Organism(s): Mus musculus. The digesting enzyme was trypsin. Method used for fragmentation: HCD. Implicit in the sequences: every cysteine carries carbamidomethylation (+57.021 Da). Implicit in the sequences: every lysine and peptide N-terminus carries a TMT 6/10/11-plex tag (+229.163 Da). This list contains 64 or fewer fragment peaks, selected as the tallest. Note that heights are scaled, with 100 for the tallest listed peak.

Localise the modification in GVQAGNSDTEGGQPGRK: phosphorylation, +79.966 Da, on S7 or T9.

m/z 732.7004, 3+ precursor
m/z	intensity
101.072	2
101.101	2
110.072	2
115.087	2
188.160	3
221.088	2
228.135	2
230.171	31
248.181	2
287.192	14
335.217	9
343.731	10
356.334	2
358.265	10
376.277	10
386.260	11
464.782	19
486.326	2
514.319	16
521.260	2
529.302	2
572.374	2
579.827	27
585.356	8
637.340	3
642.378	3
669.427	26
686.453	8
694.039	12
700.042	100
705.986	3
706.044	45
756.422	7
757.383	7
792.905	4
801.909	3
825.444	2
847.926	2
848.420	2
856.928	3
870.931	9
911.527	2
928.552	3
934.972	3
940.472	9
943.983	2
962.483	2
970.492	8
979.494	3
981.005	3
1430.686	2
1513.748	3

GVQAGNS(ph)DTEGGQPGRK, modified at S7. Agreement with y(9)++ at 579.827 and y(10)++ at 637.340 is found for S7 but not for T9.

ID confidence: confident
Marked peaks: 101.072: imm. Q, 228.135: int(VQ), 230.171: intact tag, 287.192: b(1)+, 335.217: y(4)-NH3++, 343.731: y(4)++, 358.265: a(2)+, 376.277: y(1)+, 386.260: b(2)+, 464.782: y(7)++, 486.326: a(3)+, 514.319: b(3)+, 529.302: y(8)++, 572.374: y(3)-NH3+, 579.827: y(9)++, 585.356: b(4)+, 637.340: y(10)++, 642.378: b(5)+, 669.427: y(4)-NH3+, 686.453: y(4)+, 700.042: prec-H3PO4+++, 756.422: b(6)+, 757.383: y(13)-H3PO4++, 792.905: y(14)-H3PO4++, 825.444: b(7)-H3PO4+, 856.928: y(15)-H3PO4++, 911.527: y(7)-NH3+, 928.552: y(7)+, 940.472: b(8)-H3PO4+, 1513.748: y(13)-H3PO4+